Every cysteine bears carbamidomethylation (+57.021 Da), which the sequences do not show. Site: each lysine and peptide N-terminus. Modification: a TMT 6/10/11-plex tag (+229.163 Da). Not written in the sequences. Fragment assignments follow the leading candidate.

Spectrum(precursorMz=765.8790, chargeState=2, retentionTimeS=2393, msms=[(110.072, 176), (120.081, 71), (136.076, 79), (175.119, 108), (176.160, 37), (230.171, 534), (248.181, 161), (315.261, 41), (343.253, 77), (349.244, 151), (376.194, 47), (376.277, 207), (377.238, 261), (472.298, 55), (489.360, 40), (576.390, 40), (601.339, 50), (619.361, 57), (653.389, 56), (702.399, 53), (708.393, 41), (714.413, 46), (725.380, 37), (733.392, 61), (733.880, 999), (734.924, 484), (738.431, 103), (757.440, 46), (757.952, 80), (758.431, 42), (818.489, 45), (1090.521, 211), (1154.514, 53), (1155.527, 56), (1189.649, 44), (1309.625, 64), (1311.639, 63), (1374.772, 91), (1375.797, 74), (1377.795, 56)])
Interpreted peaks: 120.081 = imm(F); 136.076 = imm(Y); 175.119 = y1; 230.171 = whole tag; 349.244 = a1; 376.194 = y3; 377.238 = b1; 733.880 = precursor-64(2+); 1090.521 = y9-64; 1154.514 = y9; 1155.527 = y9+i
First choice: FPLM(ox)YEENSR
Posterior probability: 90%
Next best: nothing close
Theoretical neutral mass: 1529.7387 Da | Precursor mass error: +3.1 ppm | Matched intensity: 51% | Backbone bonds with an ion: 3 of 9 | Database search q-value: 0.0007 | Measured neutral mass: 1529.743 Da

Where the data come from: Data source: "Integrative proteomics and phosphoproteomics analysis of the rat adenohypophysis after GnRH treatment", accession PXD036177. Sample origin: Rattus norvegicus. The study asks how gonadotropin-releasing hormone (GnRH) stimulation changes protein abundance and protein phosphorylation in the rat adenohypophysis, in relation to FSH synthesis and secretion. Male rats received a GnRH analog (gonadorelin) or served as negative controls, three pooled replicates per group. Samples were TMT-labelled, combined, fractionated by high-pH HPLC and analysed for the proteome and an IMAC-enriched phosphoproteome. The protein sample was treated with trypsin for digestion. The fragmentation method was HCD, and the measurements were made on Q Exactive HF.